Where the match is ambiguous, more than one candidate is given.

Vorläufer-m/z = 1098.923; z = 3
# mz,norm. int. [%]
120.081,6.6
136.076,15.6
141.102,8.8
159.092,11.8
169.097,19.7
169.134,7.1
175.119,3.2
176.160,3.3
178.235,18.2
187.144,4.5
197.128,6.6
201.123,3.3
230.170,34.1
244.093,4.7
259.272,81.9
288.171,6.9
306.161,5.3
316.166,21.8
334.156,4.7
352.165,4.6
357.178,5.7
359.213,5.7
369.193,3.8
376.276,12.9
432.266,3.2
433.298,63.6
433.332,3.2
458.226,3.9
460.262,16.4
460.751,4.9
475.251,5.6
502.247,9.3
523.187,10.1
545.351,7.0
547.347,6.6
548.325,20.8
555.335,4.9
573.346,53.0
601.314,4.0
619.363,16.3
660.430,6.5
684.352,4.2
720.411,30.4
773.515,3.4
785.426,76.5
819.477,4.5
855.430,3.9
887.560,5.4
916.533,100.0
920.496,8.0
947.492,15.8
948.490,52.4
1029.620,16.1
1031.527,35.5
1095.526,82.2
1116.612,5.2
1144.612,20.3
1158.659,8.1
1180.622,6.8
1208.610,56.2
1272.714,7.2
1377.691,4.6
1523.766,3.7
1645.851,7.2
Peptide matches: {"[TMT6plex]-ETLPDYM[Oxidation]IPAFWVTLNELPVTAN[Deamidated]GK[TMT6plex]": "99%"}
Calculated mass: 3293.7299 Da
Share of listed intensity explained: 82%
Bonds covered: 18 of 24
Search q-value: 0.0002
Order not shown by the fragments: P4-D5, P9-F11, W12-L15
Explained peaks: 120.081 = imm F; 136.076 = imm Y; 141.102 = internal-PA-CO; 159.092 = imm W; 169.097 = internal-PA; 169.134 = internal-PV-CO; 197.128 = internal-PV; 201.123 = internal-VT; 230.170 = tag ion; 244.093 = internal-NE; 306.161 = internal-FW-CO; 316.166 = internal-PAF; 334.156 = internal-FW; 357.178 = internal-LNE; 359.213 = b1; 376.276 = y1; 432.266 = a2; 433.298 = y2; 458.226 = internal-TLNE; 460.262 = b2; 502.247 = internal-PAFW; 523.187 = internal-PDYM[Oxidation]; 545.351 = a3; 548.325 = y3; 555.335 = b3-H2O; 573.346 = b3; 601.314 = internal-PAFWV; 619.363 = y4; 720.411 = y5; 785.426 = b5; 819.477 = y6; 916.533 = y7; 920.496 = a6; 948.490 = b6; 1029.620 = y8; 1031.527 = b7-CH4SO; 1095.526 = b7; 1144.612 = b8-CH4SO; 1158.659 = y9; 1180.622 = a8; 1208.610 = b8; 1272.714 = y10; 1523.766 = b11; 1645.851 = b12-CH4SO

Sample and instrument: Organism of origin: Bacillus subtilis PY79. Proteins were cut into peptides with trypsin. Instrument for these spectra: Orbitrap Fusion.